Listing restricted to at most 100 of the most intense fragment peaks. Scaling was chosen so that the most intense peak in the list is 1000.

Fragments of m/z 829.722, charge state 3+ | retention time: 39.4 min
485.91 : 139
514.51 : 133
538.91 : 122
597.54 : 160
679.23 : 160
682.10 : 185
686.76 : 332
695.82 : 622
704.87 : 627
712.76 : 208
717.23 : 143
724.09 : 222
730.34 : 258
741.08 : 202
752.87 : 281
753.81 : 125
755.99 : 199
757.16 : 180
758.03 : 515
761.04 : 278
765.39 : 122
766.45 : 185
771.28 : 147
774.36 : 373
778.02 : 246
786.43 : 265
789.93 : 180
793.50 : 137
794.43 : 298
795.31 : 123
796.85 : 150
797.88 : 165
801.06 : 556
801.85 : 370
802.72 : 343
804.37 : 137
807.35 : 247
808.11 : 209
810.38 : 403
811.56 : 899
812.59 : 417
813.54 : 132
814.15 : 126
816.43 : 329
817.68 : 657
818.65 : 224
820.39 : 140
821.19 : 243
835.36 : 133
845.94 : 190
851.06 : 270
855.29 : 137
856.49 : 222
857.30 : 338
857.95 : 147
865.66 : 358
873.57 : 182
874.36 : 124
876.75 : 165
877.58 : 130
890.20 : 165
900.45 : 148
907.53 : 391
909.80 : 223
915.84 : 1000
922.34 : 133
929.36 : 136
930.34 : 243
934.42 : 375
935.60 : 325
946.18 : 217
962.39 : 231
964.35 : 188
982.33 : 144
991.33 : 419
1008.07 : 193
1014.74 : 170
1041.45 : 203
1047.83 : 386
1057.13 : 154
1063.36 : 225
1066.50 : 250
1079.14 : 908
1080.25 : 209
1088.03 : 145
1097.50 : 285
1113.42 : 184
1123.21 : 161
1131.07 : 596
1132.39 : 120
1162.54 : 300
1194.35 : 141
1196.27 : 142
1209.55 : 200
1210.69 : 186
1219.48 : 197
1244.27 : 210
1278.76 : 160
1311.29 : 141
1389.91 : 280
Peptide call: ALGDNM[Oxidation]GVAAYPTIDFGSGEVQMK
Est. probability: 0.90
Mods: oxidation on M6
Elemental formula: C107H167N27O37S2
Monoisotopic mass: 2486.1458 Da
Matched intensity: 12%
Cleavages seen: 7 of 23
Source protein: Carbohydrate ABC transporter substrate-binding protein (CUT1 family) (C8U37_104100, A0A2T5INT0)
Protein's organism: Trichococcus patagoniensis
Order not shown by the fragments: A1-V8, P12-I14, G17-V21, Q22-K24
Fragment annotation:
mz,ion
835.36,y8
982.33,y9
1097.50,y10
704.87,y13(2+)
786.43,y14(2+)
857.30,y16(2+)
774.36,b8
695.82,b14(2+)
1041.45,b21(2+)

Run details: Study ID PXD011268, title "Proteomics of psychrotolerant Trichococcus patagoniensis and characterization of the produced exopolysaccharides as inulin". Sample species: Trichococcus patagoniensis. The sample: strain: DSM 18806T; material: cells; treatment: growth at 30 °C; extract: French press lysate, in-gel tryptic digest; fraction: gel slice b. Cleaved with trypsin. Fragment spectra were generated by CID and measured on LTQ Orbitrap. Fragments were measured at unit resolution, so match them within 0.5 m/z.